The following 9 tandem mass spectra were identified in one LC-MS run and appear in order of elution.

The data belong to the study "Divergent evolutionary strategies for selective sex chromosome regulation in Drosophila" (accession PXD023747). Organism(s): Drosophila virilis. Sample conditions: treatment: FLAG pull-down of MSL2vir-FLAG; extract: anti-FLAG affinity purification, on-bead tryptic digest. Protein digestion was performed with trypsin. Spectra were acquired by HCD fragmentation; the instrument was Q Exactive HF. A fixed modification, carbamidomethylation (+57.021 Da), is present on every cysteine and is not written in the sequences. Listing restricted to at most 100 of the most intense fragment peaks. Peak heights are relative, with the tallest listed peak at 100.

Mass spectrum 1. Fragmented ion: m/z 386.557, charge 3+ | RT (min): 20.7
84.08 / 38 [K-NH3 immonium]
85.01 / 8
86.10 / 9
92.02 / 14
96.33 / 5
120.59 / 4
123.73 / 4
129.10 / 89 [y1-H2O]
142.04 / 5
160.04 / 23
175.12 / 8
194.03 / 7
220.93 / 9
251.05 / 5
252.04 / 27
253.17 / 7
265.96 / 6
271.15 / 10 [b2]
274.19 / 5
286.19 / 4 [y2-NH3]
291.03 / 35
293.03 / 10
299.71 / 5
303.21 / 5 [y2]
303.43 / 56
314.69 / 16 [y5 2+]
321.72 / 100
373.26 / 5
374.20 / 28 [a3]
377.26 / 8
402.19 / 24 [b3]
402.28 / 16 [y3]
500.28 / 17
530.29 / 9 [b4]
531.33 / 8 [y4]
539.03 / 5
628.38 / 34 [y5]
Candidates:
  RNMKPEVRK, 99%
Elemental formula: C48H88N18O13S | Backbone bonds with an ion: 6 of 8

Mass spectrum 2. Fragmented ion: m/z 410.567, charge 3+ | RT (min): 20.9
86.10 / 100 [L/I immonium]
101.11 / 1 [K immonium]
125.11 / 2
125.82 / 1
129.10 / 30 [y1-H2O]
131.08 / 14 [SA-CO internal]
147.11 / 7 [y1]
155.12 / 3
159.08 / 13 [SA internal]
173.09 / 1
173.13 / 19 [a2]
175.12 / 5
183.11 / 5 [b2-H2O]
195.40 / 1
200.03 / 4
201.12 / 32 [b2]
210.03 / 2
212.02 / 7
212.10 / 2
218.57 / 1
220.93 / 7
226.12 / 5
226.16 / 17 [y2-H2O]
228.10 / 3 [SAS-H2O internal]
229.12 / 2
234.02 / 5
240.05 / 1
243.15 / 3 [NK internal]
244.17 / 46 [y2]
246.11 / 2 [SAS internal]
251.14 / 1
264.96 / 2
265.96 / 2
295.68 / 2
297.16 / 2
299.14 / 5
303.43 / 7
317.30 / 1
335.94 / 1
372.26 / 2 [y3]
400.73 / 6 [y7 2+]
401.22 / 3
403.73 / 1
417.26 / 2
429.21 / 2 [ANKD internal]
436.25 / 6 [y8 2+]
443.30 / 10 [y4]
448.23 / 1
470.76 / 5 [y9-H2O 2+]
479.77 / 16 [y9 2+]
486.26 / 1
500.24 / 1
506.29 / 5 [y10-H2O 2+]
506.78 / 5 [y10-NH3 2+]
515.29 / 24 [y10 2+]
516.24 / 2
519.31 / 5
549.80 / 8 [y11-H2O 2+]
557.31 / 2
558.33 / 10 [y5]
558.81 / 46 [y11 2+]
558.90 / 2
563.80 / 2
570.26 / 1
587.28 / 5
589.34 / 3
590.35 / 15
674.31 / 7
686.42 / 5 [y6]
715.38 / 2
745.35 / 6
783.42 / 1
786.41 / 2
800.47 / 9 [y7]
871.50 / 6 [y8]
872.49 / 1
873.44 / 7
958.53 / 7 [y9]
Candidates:
  LSASANKDAKPK, 99%
Elemental formula: C52H92N16O18 | Backbone bonds with an ion: 11 of 11

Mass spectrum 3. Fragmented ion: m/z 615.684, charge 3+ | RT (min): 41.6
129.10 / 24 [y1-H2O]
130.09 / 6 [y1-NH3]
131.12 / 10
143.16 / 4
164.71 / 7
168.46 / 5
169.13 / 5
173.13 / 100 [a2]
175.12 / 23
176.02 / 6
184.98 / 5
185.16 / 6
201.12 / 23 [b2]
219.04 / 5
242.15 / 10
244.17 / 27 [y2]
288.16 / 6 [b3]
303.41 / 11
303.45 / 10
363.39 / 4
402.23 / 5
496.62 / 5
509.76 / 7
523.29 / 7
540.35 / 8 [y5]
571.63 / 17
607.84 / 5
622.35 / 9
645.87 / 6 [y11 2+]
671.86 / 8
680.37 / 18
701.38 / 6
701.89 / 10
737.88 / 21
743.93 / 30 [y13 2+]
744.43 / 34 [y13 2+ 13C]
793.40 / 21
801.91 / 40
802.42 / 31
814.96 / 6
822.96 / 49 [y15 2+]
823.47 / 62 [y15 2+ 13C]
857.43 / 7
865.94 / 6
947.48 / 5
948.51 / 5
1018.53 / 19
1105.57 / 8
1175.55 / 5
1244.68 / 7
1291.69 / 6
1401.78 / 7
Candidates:
  TVSAPVVQTRHEPAKPK, 90%
Elemental formula: C81H137N25O24 | Backbone bonds with an ion: 6 of 16

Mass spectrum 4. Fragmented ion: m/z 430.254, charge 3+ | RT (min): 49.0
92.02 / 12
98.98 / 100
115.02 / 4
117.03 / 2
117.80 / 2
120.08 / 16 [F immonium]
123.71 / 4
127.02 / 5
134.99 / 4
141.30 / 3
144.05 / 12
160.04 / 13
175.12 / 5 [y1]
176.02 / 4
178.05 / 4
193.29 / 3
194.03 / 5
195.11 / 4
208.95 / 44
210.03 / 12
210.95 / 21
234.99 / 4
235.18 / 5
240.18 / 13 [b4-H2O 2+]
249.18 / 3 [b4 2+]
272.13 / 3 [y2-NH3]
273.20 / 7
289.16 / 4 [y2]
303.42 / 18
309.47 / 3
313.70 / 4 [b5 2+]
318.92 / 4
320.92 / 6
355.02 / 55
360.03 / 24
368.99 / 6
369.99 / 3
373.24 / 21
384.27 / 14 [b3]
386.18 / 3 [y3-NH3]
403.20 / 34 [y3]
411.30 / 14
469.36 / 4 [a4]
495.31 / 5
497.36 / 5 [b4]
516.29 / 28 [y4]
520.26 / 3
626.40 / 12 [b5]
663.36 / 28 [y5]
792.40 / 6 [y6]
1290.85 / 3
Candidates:
  RVKLEFINNR, 99%
Elemental formula: C57H97N19O15 | Backbone bonds with an ion: 7 of 9

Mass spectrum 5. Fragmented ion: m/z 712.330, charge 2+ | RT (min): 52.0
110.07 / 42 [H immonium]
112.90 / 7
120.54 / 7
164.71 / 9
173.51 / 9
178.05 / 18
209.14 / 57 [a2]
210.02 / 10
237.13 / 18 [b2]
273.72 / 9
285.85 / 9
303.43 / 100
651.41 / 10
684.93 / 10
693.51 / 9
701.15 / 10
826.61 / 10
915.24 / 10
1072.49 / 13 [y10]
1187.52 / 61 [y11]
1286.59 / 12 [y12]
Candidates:
  HVDTGMYLGMSGR, 90%
Elemental formula: C59H94N18O19S2 | Backbone bonds with an ion: 3 of 12

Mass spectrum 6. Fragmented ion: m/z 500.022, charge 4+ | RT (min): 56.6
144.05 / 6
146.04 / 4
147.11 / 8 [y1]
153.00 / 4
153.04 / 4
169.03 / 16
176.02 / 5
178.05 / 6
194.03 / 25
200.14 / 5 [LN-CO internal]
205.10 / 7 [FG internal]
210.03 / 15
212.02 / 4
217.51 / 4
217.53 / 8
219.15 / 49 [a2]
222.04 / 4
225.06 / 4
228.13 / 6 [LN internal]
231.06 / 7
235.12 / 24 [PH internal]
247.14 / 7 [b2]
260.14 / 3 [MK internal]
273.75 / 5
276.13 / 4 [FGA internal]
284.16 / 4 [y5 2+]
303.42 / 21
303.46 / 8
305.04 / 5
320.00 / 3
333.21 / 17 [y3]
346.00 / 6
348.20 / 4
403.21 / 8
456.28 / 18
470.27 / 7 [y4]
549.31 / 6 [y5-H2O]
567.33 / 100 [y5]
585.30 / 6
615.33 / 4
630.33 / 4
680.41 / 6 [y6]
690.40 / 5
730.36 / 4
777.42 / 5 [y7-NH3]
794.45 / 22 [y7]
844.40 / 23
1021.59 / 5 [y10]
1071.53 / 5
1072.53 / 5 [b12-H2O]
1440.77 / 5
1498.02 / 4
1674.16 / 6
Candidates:
  VFGAMKGAVDGGLNIPHSVK, 90%
Elemental formula: C89H145N25O25S | Backbone bonds with an ion: 8 of 19

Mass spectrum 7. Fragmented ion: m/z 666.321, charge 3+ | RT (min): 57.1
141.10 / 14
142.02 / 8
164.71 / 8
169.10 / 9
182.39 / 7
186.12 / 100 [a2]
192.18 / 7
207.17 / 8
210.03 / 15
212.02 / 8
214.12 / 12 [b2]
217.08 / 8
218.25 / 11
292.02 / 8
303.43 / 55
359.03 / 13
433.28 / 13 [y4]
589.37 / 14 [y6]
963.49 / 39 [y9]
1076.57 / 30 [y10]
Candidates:
  NVFGQDEMIDCVGVTKGK, 90%
Elemental formula: C84H137N23O29S2 | Backbone bonds with an ion: 5 of 17

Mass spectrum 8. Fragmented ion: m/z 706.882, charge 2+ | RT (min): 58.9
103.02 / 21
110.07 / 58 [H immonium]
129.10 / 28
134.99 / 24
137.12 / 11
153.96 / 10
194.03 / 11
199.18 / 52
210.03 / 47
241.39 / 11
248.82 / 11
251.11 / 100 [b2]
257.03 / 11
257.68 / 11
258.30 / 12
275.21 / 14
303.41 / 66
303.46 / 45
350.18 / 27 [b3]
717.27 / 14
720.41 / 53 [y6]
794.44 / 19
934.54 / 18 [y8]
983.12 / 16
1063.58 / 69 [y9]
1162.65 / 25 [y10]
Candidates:
  [+42.0106]-AHVETIPVTTFR, 90%
Elemental formula: C64H101N17O19 | Backbone bonds with an ion: 4 of 11

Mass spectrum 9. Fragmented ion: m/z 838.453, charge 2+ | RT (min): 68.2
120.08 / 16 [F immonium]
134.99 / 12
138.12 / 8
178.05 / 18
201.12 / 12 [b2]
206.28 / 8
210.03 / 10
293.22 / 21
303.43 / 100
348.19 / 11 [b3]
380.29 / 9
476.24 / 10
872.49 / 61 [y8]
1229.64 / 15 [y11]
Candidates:
  SIFVDLEPSVIDSVR, 90%
Elemental formula: C75H122N18O25 | Backbone bonds with an ion: 4 of 14